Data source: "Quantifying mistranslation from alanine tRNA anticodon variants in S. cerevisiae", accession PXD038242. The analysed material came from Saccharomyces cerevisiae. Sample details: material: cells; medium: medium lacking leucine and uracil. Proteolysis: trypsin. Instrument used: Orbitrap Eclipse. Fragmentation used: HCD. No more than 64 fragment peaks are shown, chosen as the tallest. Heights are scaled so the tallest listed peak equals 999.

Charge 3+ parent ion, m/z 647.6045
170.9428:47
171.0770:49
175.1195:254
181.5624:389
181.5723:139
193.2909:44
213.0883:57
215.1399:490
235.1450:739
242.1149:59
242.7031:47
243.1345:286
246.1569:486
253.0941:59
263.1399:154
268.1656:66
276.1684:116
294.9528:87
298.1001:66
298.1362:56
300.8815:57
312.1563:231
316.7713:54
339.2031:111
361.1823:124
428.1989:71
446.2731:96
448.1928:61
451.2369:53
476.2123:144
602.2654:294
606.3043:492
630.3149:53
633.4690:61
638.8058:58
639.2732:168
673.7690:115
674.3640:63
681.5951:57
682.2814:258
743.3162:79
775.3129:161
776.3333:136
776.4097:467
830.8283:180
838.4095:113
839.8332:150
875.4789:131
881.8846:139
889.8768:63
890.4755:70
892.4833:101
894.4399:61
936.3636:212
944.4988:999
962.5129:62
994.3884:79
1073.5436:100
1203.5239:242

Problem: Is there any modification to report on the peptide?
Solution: Yep: carbamidomethylation on C6, acetylation on K8 and carbamidomethylation on C9.

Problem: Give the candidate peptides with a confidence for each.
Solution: YVEGEC(+57.02)PK(+42.01)C(+57.02)HYDDAR, firm

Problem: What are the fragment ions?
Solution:
y1: 175.1195
a2: 235.1450
y2: 246.1569
b2: 263.1399
y3: 361.1823
internal-C(+57.02)PK(+42.01): 428.1989
y4: 476.2123
y9^2: 602.2654
y5: 639.2732
y10-NH3^2: 673.7690
y10^2: 682.2814
y12^2: 775.3129
y6: 776.3333
y13-H2O^2: 830.8283
y13^2: 839.8332
y7: 936.3636
y9: 1203.5239

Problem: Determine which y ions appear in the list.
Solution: y1, y2, y3, y4, y5, y6, y7, y9, y10, y12 and y13.

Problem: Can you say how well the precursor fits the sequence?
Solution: Theoretical m/z 647.6016; mass error +4.5 ppm.

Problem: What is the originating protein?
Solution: Methionine--tRNA ligase, cytoplasmic (MES1, P00958), residues 332 to 346.